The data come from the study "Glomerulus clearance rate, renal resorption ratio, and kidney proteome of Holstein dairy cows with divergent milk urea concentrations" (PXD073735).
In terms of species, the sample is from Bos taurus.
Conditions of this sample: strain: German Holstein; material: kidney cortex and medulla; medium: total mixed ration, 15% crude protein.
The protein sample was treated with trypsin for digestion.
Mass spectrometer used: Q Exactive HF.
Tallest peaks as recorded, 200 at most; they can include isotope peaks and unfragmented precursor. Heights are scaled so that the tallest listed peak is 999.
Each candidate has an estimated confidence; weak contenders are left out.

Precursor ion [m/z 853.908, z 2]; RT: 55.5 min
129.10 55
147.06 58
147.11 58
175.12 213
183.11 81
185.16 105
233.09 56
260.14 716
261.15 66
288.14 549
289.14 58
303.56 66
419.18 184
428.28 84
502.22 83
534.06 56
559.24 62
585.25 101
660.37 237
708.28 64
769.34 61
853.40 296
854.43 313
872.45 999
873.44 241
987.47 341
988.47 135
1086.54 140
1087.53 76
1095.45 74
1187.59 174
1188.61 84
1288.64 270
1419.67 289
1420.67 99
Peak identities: y_1 at 175.12, y_6 at 660.37, y_8 at 872.45, y_9 at 987.47, y_10 at 1086.54, y_11 at 1187.59, y_12 at 1288.64, y_13 at 1419.67, b_2 at 288.14, b_3 at 419.18, b_4-H2O at 502.22, a_1 at 147.06, a_2 at 260.14, internal MT at 233.09, a_2 iso1 at 261.15, b_2 iso1 at 289.14, y_8 iso1 at 873.44, y_9 iso1 at 988.47, y_13 iso1 at 1420.67
Peptide candidates:
1) C(+71.04)IMTTVDPDTGVIDR - secure
PTMs: propionamide on C1
Molecular formula: C70H119N19O26S2
Backbone bonds with an ion: 8 of 14
Source protein: Mitochondrial amidoxime reducing component 2 (MTARC2, Q1LZH1)
Measured neutral mass: 1705.801 Da